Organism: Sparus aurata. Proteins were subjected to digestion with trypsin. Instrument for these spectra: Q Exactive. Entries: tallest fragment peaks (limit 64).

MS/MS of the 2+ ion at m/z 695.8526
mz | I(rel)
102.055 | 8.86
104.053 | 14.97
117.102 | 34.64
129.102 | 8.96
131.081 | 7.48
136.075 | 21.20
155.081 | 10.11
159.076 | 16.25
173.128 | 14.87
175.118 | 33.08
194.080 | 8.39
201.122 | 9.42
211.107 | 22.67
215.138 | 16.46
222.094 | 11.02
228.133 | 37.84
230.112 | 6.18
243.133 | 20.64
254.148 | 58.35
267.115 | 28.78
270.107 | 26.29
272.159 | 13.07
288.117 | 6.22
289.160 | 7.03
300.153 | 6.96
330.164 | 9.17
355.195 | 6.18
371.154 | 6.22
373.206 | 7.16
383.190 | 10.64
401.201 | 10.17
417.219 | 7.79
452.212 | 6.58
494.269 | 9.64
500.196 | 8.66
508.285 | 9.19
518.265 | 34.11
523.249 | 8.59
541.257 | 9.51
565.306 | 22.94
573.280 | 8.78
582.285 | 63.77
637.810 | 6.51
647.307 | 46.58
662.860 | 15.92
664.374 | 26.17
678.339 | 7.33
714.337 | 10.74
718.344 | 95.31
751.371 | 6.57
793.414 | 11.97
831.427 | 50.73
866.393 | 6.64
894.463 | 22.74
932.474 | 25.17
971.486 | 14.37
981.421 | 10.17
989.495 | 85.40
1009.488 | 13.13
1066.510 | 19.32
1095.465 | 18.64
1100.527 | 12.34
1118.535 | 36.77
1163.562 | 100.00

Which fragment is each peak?
175.118 → y1 +R
494.269 → y4 +GYV
565.306 → y5 +A
664.374 → y6 +V
793.414 → y7 +E
894.463 → y8 +T
1009.488 → y9 +D
1066.510 → y10 +G
1163.562 → y11 +P
582.285 → y11^2
228.133 → b2 +VQ
573.280 → y11-H2O^2
211.107 → b2-NH3
270.107 → internal PGD
300.153 → internal EVA
330.164 → internal TEV
371.154 → internal PGDT
500.196 → internal PGDTE
102.055 → immonium E
136.075 → immonium Y

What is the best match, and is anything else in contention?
{"VQPGDTEVAGYVR": "99%"}
Probable second peptide in the scan: ASLEGTLAETQNR, charge 2, m/z 695.35; its peaks: b2 159.076, b3 272.159, y2 289.160, b4 401.201, y3 417.219, y4 518.265, y5 647.307, y6 718.344, y7 831.427, y8 932.474, y9 989.495, y10 1118.535